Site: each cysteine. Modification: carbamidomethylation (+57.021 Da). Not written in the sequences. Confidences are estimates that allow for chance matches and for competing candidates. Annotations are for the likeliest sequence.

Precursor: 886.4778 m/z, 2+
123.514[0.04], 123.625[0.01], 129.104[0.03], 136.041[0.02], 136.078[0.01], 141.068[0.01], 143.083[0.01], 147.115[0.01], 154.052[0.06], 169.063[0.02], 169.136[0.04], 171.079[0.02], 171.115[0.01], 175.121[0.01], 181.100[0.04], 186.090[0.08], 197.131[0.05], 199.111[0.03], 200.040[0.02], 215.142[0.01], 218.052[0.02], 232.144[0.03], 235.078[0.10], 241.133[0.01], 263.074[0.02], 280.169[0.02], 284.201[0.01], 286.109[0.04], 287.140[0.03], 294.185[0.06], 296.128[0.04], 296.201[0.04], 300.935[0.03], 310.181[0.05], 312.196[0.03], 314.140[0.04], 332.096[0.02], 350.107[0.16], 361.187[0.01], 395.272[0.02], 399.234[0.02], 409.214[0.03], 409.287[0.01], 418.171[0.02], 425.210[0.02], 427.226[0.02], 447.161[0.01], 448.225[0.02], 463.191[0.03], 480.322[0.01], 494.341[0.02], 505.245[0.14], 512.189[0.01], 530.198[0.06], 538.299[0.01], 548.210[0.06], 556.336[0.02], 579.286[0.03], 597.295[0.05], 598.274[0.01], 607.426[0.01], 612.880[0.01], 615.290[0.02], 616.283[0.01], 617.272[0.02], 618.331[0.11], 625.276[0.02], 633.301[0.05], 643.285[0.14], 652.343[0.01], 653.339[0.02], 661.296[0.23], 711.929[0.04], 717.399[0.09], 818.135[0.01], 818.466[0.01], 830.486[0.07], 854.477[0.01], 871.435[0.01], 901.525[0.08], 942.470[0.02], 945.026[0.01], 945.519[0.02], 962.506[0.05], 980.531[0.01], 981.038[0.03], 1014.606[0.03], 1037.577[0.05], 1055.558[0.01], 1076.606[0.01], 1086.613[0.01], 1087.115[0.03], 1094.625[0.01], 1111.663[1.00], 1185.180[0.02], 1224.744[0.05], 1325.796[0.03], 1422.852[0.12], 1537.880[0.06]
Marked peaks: 175.121 = y1 | 232.144 = y2 | 361.187 = y3 | 448.225 = y4 | 505.245 = y5 | 618.331 = y6 | 717.399 = y7 | 830.486 = y8 | 901.525 = y9 | 1014.606 = y10 | 1111.663 = y11 | 556.336 = y11²⁺ | 1224.744 = y12 | 612.880 = y12²⁺ | 1325.796 = y13 | 1422.852 = y14 | 711.929 = y14²⁺ | 1537.880 = y15 | 235.078 = b2 | 350.107 = b3 | 447.161 = b4 | 548.210 = b5 | 661.296 = b6 | 871.435 = b8 | 942.470 = b9 | 1055.558 = b10 | 171.079 = b2-CH4SO | 286.109 = b3-CH4SO | 332.096 = b3-H2O | 530.198 = b5-H2O | 597.295 = b6-CH4SO | 643.285 = b6-H2O | 633.301 = a6 | 854.477 = prec-CH4SO²⁺ | 171.115 = int. IG | 181.100 = int. PT-H2O | 197.131 = int. TL-H2O | 199.111 = int. PT | 215.142 = int. TL | 263.074 = int. M[+15.9949]D | 284.201 = int. ALV | 294.185 = int. PTL-H2O | 296.128 = int. DPT-H2O | 312.196 = int. PTL | 314.140 = int. DPT | 395.272 = int. LPLA | 427.226 = int. DPTL | 494.341 = int. PLALV | 607.426 = int. PLALVI
Top hit: SM[+15.9949]DPTLPLALVIGSEGR
Probability correct: 99%
Molecular formula: C76H130N20O26S
Backbone bonds with an ion: 15 of 16
Order not shown by the fragments: S1-M2
Another precursor seems to contribute: ANTPVVLAGVLDATEKLPNVNIDYK [z=3] - 147.115 = y1 | 186.090 = b2 | 287.140 = b3 | 310.181 = y2 | 425.210 = y3 | 652.343 = y5 | 962.506 = y8

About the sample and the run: Conditions of this sample: material: bacterial cells; medium: meat simulation medium; time: exponential growth phase. Proteins were subjected to digestion with trypsin. MS2 spectra: HCD, acquired on Q Exactive HF-X.